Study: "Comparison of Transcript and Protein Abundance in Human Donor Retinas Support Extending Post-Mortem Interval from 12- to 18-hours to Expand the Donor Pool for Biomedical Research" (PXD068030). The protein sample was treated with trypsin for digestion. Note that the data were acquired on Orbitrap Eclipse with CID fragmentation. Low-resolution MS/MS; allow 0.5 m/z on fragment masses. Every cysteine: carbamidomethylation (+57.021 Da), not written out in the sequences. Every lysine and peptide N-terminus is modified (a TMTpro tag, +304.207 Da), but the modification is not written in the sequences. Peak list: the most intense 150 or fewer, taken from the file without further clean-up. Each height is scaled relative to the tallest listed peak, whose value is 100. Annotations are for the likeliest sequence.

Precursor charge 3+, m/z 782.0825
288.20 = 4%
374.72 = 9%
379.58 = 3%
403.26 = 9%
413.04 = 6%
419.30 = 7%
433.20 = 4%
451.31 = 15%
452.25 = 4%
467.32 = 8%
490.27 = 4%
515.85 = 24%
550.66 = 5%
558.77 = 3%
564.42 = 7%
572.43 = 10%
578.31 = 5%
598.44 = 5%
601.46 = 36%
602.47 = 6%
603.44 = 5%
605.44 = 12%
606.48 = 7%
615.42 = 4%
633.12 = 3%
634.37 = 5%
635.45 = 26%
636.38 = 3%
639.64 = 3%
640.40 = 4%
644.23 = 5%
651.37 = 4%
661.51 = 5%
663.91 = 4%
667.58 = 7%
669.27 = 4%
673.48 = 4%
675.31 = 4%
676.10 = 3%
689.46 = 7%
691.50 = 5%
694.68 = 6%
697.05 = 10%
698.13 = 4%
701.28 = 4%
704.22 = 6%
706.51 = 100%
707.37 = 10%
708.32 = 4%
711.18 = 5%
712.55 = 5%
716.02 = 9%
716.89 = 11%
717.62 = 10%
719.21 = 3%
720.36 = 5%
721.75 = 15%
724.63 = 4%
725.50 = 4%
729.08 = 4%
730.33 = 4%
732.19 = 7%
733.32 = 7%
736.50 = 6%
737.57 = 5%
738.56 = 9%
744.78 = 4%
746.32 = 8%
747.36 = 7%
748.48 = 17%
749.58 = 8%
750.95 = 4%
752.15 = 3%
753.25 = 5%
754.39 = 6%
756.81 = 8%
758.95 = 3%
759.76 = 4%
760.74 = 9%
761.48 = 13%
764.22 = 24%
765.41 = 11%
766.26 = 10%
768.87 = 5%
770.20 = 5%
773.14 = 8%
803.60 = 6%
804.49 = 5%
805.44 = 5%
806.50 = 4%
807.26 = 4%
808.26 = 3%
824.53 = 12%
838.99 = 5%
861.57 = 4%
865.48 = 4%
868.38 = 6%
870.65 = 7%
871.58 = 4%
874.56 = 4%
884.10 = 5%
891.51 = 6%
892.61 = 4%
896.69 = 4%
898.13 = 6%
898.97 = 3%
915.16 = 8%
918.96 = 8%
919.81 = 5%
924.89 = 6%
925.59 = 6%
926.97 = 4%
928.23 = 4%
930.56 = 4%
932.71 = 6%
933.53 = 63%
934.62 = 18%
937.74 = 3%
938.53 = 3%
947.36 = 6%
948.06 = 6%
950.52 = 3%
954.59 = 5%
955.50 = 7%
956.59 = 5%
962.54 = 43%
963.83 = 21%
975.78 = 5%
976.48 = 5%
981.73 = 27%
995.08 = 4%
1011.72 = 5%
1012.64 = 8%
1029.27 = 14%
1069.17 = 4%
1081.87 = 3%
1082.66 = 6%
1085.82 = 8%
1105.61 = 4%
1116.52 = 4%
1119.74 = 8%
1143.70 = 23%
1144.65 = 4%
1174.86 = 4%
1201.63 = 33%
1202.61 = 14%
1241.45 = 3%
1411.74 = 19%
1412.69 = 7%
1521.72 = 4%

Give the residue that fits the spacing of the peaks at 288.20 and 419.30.
Gap of 131.10 observed, consistent with residue mass 131.04 for methionine (M).

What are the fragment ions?
- y2, 288.20
- y3, 419.30
- y5, 605.44
- y8, 976.48
- y10, 1201.63
- y10(2+), 601.46
- y12, 1411.74
- y12(2+), 706.51
- b3, 578.31
- b4, 635.45
- b5, 748.48
- b5(2+), 374.72
- b6(2+), 403.26
- b7, 933.53
- b7(2+), 467.32
- b8(2+), 515.85
- b9, 1143.70
- b9(2+), 572.43
- b16(2+), 963.83
- b17(2+), 1029.27
- b18(2+), 1085.82
- y13-H2O(2+), 761.48
- b8-H2O, 1012.64
- b4 13C, 636.38
- b7 13C, 934.62
- b9 13C, 1144.65
- y10 13C, 1202.61
- y12 13C, 1412.69

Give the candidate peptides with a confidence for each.
AMAGLGQPLPQEELDAMIR, 99%

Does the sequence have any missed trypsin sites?
It has none.

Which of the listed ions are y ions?
y2, y3, y5, y8, y10 and y12.

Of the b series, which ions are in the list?
b3, b4, b5, b6, b7, b8, b9, b16, b17 and b18.